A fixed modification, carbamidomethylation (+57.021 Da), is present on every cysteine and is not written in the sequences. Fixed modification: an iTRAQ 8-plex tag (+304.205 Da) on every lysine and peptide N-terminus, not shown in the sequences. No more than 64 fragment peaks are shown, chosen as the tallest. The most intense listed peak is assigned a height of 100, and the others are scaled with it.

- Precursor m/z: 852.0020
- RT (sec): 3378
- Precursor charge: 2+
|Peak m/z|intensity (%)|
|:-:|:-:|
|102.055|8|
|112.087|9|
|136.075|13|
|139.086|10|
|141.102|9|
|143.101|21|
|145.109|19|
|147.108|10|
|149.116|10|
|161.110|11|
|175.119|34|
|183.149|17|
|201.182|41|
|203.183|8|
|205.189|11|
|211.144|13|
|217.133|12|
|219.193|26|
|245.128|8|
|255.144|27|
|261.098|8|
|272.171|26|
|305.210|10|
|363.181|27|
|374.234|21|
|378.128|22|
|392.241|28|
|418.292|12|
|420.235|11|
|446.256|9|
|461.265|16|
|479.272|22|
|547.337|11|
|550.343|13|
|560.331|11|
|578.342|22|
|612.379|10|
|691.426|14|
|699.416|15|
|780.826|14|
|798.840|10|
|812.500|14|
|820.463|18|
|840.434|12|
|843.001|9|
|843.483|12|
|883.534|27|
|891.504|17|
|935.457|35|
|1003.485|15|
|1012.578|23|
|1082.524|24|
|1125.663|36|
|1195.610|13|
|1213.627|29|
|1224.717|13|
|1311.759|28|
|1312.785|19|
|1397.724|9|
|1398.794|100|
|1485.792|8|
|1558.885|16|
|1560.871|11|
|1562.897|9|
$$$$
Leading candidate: SSVLEALSGVALPR (confidence 0.90) / SSVLEAISGVALPR (confidence 0.10)
PTMs: only the fixed ones
Calculated mass: 1701.9932 Da
Share of listed intensity explained: 40%
Bonds covered: 10 of 13
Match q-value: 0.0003
Identified fragments under the best match: 102.055 = imm E | 112.087 = imm R-NH3 | 175.119 = y1 | 255.144 = y2-NH3 | 272.171 = y2 | 305.210 = intact tag | 392.241 = b1 | 461.265 = b2-H2O | 479.272 = b2 | 550.343 = a3 | 560.331 = b3-H2O | 578.342 = b3 | 612.379 = y6 | 691.426 = b4 | 699.416 = y7 | 812.500 = y8 | 820.463 = b5 | 843.001 = prec-H2O++ | 843.483 = prec-NH3++ | 883.534 = y9 | 891.504 = b6 | 1012.578 = y10 | 1125.663 = y11 | 1224.717 = y12 | 1311.759 = y13

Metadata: Digestion was done with trypsin. MS instrument: Q Exactive.